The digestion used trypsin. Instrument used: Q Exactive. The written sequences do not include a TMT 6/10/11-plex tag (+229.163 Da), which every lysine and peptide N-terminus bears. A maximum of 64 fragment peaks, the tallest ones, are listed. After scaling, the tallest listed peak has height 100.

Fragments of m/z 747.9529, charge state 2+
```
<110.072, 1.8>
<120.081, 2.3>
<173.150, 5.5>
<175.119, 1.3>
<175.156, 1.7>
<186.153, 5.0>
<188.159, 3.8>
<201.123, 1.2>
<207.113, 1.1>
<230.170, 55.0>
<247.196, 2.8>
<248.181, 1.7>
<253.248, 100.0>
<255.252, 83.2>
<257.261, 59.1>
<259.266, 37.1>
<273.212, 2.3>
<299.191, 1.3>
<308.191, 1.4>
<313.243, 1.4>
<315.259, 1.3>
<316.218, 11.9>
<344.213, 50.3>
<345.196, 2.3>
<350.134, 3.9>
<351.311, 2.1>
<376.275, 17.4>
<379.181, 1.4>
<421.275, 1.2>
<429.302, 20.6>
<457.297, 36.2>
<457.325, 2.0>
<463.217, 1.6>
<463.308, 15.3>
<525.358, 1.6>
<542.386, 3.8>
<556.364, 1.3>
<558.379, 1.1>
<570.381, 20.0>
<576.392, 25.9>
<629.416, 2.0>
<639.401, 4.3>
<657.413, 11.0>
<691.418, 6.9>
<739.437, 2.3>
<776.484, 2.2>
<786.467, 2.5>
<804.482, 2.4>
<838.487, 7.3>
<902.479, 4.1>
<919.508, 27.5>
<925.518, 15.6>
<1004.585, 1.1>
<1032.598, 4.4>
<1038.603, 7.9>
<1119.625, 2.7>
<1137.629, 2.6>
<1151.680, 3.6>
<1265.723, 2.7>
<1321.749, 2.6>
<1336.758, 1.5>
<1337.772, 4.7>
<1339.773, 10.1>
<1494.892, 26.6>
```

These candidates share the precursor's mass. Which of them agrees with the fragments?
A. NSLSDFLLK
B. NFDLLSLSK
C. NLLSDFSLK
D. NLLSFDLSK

D = NLLSFDLSK. Matched ions (b and y): 4 for A, 8 for B, 12 for C and 16 for D.

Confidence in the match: confident
Peak labels: y1 376.275, y2 463.308, y3 576.392, y4 691.418, y5 838.487, y6 925.518, y7 1038.603, y8 1151.680, b1 344.213, b2 457.297, b3 570.381, b4 657.413, b5 804.482, b6 919.508, b7 1032.598, b8 1119.625, y3-H2O 558.379, b4-H2O 639.401, b5-H2O 786.467, b6-NH3 902.479, a1 316.218, a2 429.302, a3 542.386, a4 629.416, a5 776.484, precursor-NH3 2+ 739.437, precursor 1494.892, LS internal 201.123, SFD internal 350.134, LSFD internal 463.217, imm(F) 120.081, whole tag 230.170